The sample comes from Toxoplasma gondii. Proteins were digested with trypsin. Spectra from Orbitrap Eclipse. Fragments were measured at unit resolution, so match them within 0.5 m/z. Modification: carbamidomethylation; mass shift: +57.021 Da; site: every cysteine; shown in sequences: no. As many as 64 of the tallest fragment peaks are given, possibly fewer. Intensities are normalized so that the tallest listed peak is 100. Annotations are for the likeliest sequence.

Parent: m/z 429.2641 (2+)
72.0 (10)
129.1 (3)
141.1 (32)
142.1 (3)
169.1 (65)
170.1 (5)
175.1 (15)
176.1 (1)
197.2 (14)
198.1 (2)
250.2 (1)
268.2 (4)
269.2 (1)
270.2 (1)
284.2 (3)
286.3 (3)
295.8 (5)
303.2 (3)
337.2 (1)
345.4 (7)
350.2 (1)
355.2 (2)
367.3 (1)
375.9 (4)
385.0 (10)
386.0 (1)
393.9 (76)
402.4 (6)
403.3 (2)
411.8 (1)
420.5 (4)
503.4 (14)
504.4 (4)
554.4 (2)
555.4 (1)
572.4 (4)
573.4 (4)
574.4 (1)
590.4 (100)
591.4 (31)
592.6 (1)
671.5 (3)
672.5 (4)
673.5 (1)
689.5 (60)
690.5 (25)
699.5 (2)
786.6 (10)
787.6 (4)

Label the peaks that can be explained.
* 72.0 = V immonium
* 141.1 = a2+
* 169.1 = b2+
* 175.1 = y1+
* 268.2 = b3+
* 286.3 = y2-NH3+
* 295.8 = y5++
* 303.2 = y2+
* 345.4 = y6++
* 355.2 = b4+
* 385.0 = y7-H2O++
* 393.9 = y7++
* 402.4 = y3+
* 403.3 = y3+ isotope
* 420.5 = prec-H2O++
* 503.4 = y4+
* 504.4 = y4+ isotope
* 572.4 = y5-H2O+
* 573.4 = y5-NH3+
* 574.4 = y5-NH3+ isotope
* 590.4 = y5+
* 591.4 = y5+ isotope
* 671.5 = y6-H2O+
* 672.5 = y6-NH3+
* 673.5 = y6-NH3+ isotope
* 689.5 = y6+
* 690.5 = y6+ isotope
* 786.6 = y7+
* 787.6 = y7+ isotope

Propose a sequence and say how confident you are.
APVSTVKR (0.99)

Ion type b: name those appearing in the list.
b2, b3 and b4.

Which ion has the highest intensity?
m/z 590.4: y5+, the last 5 residues (STVKR), charge 1+.

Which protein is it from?
Ribosomal protein RPL32 (RPL32, A0A125YTP4), residues 2 to 9.